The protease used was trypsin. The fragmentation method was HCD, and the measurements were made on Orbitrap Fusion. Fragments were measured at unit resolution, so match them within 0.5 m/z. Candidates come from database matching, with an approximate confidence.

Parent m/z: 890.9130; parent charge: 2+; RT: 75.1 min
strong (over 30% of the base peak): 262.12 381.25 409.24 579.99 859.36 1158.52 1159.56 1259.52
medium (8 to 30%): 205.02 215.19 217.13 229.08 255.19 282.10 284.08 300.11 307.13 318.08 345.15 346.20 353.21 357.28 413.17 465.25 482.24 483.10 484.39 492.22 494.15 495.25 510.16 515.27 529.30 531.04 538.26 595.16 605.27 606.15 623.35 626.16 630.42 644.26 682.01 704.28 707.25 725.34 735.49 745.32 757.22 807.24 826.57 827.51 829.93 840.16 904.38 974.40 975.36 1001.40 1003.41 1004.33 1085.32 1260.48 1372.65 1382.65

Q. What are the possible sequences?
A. GFGFITPSDGGDDLFVH
Posterior probability: 0.99

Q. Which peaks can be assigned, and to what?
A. 1158.52 (y11), 1159.56 (y11 isotope), 381.25 (a4), 1259.52 (y12), 262.12 (b3), 579.99 (y11 2+), 859.36 (y8), 409.24 (b4), 605.27 (b6-H2O), 205.02 (b2), 1260.48 (y12 isotope), 630.42 (y5 or y12 2+), 904.38 (b9-H2O), 623.35 (b6), 745.32 (y6), 515.27 (y4), 974.40 (y9), 255.19 (y2), 1372.65 (y13)

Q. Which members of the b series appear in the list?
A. b2, b3, b4 and b6.